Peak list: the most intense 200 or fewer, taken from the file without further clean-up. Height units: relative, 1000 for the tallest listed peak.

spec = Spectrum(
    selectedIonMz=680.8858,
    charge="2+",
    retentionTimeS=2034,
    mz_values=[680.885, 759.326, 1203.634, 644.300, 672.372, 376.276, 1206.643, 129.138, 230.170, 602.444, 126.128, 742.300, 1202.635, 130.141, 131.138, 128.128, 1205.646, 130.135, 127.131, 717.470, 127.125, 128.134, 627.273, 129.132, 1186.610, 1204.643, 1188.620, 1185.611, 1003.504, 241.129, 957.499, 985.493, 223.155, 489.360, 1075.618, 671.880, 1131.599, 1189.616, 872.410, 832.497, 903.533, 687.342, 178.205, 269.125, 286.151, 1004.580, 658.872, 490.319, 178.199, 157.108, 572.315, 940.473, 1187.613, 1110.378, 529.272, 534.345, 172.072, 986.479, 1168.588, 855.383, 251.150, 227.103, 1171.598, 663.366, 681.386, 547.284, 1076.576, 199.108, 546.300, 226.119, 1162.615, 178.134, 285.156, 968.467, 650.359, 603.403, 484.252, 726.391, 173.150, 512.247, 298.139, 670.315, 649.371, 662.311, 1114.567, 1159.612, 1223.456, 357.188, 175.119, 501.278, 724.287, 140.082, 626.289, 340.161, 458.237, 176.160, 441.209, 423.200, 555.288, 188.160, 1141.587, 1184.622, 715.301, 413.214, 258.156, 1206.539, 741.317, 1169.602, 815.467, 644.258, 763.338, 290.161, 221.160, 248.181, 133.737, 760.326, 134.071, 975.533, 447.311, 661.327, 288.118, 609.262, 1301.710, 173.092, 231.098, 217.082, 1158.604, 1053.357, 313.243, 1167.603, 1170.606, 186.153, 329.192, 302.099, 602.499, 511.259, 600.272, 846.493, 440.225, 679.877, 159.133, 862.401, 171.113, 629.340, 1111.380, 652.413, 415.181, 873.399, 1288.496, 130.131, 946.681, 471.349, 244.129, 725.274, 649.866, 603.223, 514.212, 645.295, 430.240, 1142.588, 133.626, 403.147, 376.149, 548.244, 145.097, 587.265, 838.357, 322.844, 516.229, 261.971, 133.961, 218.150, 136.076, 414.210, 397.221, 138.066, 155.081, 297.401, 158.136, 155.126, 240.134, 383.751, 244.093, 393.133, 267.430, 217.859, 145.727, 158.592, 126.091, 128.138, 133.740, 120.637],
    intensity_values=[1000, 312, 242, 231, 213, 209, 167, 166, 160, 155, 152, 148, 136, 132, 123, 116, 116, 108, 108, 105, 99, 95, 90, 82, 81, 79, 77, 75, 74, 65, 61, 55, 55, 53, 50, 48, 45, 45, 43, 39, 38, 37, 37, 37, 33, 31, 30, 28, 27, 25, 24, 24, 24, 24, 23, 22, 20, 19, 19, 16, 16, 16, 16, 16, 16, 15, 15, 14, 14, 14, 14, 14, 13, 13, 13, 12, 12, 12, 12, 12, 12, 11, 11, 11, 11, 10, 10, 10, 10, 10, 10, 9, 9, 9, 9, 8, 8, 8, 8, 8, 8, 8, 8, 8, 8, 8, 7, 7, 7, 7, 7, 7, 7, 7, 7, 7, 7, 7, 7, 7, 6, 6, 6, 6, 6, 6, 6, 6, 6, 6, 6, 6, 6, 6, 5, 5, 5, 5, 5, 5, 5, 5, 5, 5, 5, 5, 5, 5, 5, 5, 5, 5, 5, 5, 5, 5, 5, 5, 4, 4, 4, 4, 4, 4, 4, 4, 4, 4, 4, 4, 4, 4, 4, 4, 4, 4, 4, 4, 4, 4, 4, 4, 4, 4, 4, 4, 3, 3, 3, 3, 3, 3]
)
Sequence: REATADDLIK[TMT6plex] (prob. 99%)
Chemical formula: C55[13C]4H102N15[15N]O20 | Share of listed intensity explained: 66% | Backbone bonds with an ion: 8 of 9 | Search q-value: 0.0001 | Protein: DNA damage-binding protein 1 (Ddb1, Q3U1J4) | Protein's organism: Mus musculus | Precursor neutral mass: 1359.757 Da | Residues whose order the peaks leave open: R1-E2
Ion assignments: 126.128 tag reporter; 127.125 tag reporter; 127.131 tag reporter; 128.128 tag reporter; 128.134 tag reporter; 128.138 tag reporter; 129.132 tag reporter; 129.138 tag reporter; 130.131 tag reporter; 130.135 tag reporter; 130.141 tag reporter; 131.138 tag reporter; 145.097 int(AT-CO); 155.081 int(AT-H2O); 173.092 int(AT); 226.119 int(ATA-H2O); 230.170 cleaved tag; 244.129 int(ATA); 258.156 a2; 269.125 b2-NH3; 286.151 b2; 288.118 int(TAD); 302.099 int(ADD); 329.192 a3; 340.161 b3-NH3; 357.188 b3; 376.276 y1; 403.147 int(TADD); 415.181 int(ADDL); 430.240 a4; 440.225 b4-H2O; 441.209 b4-NH3; 458.237 b4; 471.349 y2-H2O; 489.360 y2; 501.278 a5; 511.259 b5-H2O; 512.247 b5-NH3; 529.272 b5; 602.444 y3; 626.289 b6-H2O; 627.273 b6-NH3; 644.300 b6; 671.880 p-H2O^2+; 672.372 p-NH3^2+; 680.885 p^2+; 681.386 p^2+ M+1; 717.470 y4; 741.317 b7-H2O; 742.300 b7-NH3; 759.326 b7; 760.326 b7 M+1; 815.467 y5-NH3; 832.497 y5; 855.383 b8-NH3; 872.410 b8; 903.533 y6; 957.499 a9; 968.467 b9-NH3; 985.493 b9; 1004.580 y7; 1075.618 y8

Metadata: organism=Mus musculus. Experimental condition: run type: fraction series; material: liver; genotype: Hlcs floxed; time: 24 h fasted; tmt mix: eGFP-injected control and iCre-injected Hlcs liver knockout; fraction: 4. Peptides were produced with trypsin as the protease. MS instrument: Orbitrap Fusion Lumos | fragmentation: HCD.